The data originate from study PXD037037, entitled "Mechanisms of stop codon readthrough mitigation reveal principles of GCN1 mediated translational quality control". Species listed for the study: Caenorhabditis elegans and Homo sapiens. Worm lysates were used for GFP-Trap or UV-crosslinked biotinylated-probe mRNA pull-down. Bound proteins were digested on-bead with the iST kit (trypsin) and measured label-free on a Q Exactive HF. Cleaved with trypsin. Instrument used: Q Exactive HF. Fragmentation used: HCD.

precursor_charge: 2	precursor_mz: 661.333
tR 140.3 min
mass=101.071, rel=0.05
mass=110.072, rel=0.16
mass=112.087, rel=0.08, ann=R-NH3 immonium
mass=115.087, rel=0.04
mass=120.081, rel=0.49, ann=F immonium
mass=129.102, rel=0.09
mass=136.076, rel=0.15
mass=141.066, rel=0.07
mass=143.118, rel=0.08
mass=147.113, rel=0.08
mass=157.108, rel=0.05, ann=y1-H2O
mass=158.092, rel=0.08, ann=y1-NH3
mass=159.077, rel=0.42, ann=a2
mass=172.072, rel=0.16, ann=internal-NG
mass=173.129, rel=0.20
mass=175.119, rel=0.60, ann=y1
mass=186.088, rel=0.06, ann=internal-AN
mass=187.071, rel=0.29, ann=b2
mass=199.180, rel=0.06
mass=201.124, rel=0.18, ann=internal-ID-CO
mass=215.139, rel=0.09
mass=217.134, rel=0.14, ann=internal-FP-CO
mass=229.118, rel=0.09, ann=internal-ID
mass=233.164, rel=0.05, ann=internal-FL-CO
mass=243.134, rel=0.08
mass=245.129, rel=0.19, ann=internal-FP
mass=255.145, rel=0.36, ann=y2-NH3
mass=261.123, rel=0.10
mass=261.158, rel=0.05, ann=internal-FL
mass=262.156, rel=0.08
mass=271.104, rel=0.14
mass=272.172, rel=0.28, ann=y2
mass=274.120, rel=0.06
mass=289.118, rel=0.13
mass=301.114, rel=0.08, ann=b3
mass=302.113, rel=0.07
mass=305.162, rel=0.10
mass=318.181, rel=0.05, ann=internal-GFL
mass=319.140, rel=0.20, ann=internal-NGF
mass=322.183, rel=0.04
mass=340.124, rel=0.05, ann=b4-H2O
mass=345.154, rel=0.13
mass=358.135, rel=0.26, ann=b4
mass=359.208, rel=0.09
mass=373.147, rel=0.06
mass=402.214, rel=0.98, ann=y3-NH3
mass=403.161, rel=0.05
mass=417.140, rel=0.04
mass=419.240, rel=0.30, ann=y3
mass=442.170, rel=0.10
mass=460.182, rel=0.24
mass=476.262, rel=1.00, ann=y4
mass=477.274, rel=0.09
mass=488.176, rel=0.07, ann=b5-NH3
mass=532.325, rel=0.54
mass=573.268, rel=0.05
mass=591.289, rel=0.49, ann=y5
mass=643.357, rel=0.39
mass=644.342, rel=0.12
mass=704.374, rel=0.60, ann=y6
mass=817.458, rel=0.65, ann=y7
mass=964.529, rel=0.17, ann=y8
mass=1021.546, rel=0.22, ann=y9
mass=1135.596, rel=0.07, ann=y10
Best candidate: DANGFLIDGFPR
Conf.: 0.99
Calculated monoisotopic mass: 1320.6463 Da
Intensity explained: 70%
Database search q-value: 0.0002
Taxon: Caenorhabditis elegans
Observed mass: 1320.651 Da
Order not shown by the fragments: D1-A2